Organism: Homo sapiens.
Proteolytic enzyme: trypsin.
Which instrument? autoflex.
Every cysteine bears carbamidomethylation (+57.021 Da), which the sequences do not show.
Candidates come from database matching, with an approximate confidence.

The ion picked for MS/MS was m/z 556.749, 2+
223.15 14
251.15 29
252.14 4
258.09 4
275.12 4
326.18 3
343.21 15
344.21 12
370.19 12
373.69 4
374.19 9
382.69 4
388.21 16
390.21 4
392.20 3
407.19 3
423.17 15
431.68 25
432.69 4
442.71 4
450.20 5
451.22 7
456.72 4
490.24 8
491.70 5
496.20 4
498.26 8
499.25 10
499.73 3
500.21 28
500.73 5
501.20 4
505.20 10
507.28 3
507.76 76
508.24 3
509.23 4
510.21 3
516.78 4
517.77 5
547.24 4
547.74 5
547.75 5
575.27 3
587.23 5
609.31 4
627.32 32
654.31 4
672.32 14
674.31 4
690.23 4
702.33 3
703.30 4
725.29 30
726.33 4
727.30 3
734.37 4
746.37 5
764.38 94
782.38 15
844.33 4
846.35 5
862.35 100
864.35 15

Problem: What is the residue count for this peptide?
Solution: Residues: 9.

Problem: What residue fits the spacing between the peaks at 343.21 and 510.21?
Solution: The gap equals 167.00 and corresponds to serine (S) with phosphorylation, which has a residue mass of 167.00.

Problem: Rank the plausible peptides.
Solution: LHHSQS(ph)PAR (prob. 0.90); LHHS(ph)QSPAR (prob. 0.05)

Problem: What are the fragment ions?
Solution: y7 at 862.35, y7-H3PO4 at 764.38, p-H3PO4 2+ at 507.76, y6-H3PO4 at 627.32, y6 at 725.29, b2 at 251.15, y8 2+ at 500.21, y7 2+ at 431.68, b3 at 388.21, y7-NH3 2+ at 423.17, y3 at 343.21, b6-H3PO4 at 672.32, a2 at 223.15, b3-H2O at 370.19, y8-H3PO4 2+ at 451.22, p-H2O 2+ at 547.74, y8-NH3 2+ at 491.70, int. HH at 275.12, y7-H2O at 844.33, y7-H3PO4 2+ at 382.69, y4 at 510.21, y3-NH3 at 326.18

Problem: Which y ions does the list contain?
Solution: y3, y4, y6, y7 and y8.